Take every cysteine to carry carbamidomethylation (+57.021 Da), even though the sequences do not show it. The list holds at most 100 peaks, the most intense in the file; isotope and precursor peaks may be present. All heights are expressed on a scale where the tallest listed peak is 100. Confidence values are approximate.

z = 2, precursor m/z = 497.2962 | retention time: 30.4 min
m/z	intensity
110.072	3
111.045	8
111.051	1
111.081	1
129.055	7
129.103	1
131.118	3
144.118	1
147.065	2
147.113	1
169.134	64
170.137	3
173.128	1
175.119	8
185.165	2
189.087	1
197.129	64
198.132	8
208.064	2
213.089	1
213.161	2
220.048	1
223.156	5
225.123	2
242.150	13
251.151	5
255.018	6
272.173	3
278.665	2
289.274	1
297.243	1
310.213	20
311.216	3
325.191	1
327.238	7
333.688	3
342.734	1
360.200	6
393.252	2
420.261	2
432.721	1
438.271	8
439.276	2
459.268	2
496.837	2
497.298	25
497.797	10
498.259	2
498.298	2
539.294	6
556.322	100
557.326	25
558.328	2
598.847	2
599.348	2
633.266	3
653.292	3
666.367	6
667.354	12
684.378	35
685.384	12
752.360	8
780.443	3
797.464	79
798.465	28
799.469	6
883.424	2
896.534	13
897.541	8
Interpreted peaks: 175.119: y1 +R; 360.200: y3 +GQ; 459.268: y4 +V; 556.322: y5 +P; 278.665: y5^2+; 684.378: y6 +Q; 797.464: y7 +I; 896.534: y8 +V; 197.129: b2 +PV; 310.213: b3 +I; 438.271: b4 +Q; 539.294: y5-NH3; 667.354: y6-NH3; 780.443: y7-NH3; 420.261: b4-H2O; 169.134: a2; 497.298: p^2+; 185.165: int VI-CO; 213.161: int VI; 242.150: int IQ; 170.137: a2 13C; 198.132: b2 13C; 311.216: b3 13C; 439.276: b4 13C; 497.797: p^2+ 13C; 498.298: p^2+ 13C2; 557.326: y5 13C; 558.328: y5 13C2; 685.384: y6 13C; 798.465: y7 13C; 799.469: y7 13C2; 897.541: y8 13C
Ranking:
  PVIQPVGQR (0.99)
Precursor mass error: +1.1 ppm; Protein: Raftlin-2 (RFTN2, Q52LD8); Location: 81-89; Neutral mass: 992.578 Da

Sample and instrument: The sample material stems from Homo sapiens. How were the ions fragmented? By HCD.